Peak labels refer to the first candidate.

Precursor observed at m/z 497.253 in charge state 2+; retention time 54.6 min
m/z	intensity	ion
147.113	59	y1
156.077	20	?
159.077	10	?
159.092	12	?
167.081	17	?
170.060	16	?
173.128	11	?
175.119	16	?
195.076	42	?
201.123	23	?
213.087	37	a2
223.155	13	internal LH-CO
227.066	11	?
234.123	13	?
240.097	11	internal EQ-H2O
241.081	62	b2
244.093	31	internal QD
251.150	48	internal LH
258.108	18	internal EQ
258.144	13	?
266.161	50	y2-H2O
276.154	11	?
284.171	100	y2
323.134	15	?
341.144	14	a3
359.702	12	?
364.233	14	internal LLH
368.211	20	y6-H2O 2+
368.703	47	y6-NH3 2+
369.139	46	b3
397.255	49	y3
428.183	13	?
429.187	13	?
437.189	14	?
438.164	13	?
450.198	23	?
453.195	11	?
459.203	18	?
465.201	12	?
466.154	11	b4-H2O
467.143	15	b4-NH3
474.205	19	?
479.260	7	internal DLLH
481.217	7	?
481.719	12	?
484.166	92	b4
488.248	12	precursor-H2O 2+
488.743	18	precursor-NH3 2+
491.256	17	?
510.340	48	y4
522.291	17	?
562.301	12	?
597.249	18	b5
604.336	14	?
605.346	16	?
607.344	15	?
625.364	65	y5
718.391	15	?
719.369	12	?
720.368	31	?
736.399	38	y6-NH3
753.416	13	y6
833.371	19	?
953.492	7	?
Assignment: (-17.03)-QEQDLLHK
Assignment confidence: confident
Alternatives: -
Modified residues: cyclisation to pyroglutamate on the N-terminus
Share of listed intensity explained: 63%
Cleavages seen: 6 of 7
Taxon: Rattus norvegicus

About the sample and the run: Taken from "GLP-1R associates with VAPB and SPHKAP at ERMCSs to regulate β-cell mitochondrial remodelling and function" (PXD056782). Sample origin: Rattus norvegicus. The study asks how the activated GLP-1 receptor in pancreatic beta cells links to mitochondrial remodelling. Anti-FLAG co-immunoprecipitates from rat INS-1 832/3 cells stably expressing SNAP/FLAG-tagged human GLP-1R were analysed by label-free LC-MS/MS to define receptor interactors under vehicle versus brief agonist stimulation. Digestion of the proteins employed trypsin. Peptides were fragmented with HCD and the spectra were recorded on Q Exactive.